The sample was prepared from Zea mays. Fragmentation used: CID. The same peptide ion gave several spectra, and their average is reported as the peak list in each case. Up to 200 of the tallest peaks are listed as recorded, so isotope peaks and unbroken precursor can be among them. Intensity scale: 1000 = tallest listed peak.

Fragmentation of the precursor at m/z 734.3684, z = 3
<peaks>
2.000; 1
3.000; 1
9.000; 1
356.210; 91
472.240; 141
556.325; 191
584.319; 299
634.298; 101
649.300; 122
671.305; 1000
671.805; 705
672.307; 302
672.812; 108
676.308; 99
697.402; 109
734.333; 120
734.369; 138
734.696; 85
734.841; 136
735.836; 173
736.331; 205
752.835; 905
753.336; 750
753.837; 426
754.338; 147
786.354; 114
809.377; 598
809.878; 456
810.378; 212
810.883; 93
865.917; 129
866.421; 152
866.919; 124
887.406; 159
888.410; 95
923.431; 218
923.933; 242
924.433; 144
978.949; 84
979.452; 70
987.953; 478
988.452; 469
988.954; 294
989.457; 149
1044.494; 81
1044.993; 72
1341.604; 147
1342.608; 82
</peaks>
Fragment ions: y(12) 2+ = 671.305, y(13) 2+ = 752.835, y(13) 2+ 13C = 753.336, y(12) 2+ 13C = 671.805, y(14) 2+ = 809.377, y(17) 2+ = 987.953, y(17) 2+ 13C = 988.452, y(14) 2+ 13C = 809.878, y(13) 2+ 13C2 = 753.837, y(12) 2+ 13C2 = 672.307, b(5) = 584.319, y(17) 2+ 13C2 = 988.954, y(16) 2+ 13C = 923.933, y(16) 2+ = 923.431, y(14) 2+ 13C2 = 810.378, a(5) = 556.325, y(8) = 887.406, y(15) 2+ 13C = 866.421, y(17) 2+ 13C3 = 989.457, y(13) 2+ 13C3 = 754.338, y(12) = 1341.604, y(16) 2+ 13C2 = 924.433, y(5)-NH3 = 472.240, y(15) 2+ = 865.917, y(15) 2+ 13C2 = 866.919, y(6) = 649.300, y(7) = 786.354, b(6) = 697.402, y(12) 2+ 13C3 = 672.812, y(8) 13C = 888.410, y(14) 2+ 13C3 = 810.883, b(3) = 356.210, y(17)-H2O 2+ = 978.949, y(12) 13C = 1342.608, y(18) 2+ = 1044.494, y(18) 2+ 13C = 1044.993, y(17)-H2O 2+ 13C = 979.452
Assignment: LLEDIIYPEEVTHC(cam)SAGVR (99%)
Modifications: carbamidomethylation on C14; Cleavages seen: 10 of 18; Residues whose order the peaks leave open: P8-V11, C14-R19